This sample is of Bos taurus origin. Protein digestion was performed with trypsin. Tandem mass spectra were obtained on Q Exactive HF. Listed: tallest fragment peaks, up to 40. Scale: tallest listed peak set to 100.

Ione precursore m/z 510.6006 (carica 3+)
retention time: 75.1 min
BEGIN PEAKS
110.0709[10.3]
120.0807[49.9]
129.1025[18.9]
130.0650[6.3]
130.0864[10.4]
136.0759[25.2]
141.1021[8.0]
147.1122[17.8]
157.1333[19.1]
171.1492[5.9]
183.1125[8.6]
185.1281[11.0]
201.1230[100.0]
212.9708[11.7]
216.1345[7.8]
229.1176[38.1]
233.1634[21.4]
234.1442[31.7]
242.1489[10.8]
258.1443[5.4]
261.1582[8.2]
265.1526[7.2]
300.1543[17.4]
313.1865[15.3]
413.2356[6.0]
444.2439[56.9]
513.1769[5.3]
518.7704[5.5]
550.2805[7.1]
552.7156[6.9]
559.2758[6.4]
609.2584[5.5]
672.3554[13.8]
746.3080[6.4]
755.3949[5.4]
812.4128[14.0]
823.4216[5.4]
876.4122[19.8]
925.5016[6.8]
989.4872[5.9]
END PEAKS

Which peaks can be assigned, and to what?
m/z 147.1122: y1 +K
m/z 444.2439: y4 +PAE
m/z 559.2758: y5 +D
m/z 672.3554: y6 +L
m/z 876.4122: y8 +GM(ox)
m/z 989.4872: y9 +L
m/z 229.1176: b2 +DL
m/z 300.1543: b3 +A
m/z 413.2356: b4 +I
m/z 129.1025: y1-18
m/z 130.0864: y1-17
m/z 258.1443: y2-18
m/z 755.3949: y7-64
m/z 812.4128: y8-64
m/z 925.5016: y9-64
m/z 550.2805: y10-18^2
m/z 201.1230: a2
m/z 157.1333: int. LA-28
m/z 185.1281: int. LA
m/z 242.1489: int. IQ
m/z 313.1865: int. AIQ

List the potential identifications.
  DLAIQLGM(ox)LDPAEK, firm

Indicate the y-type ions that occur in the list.
y1, y4, y5, y6, y8 and y9.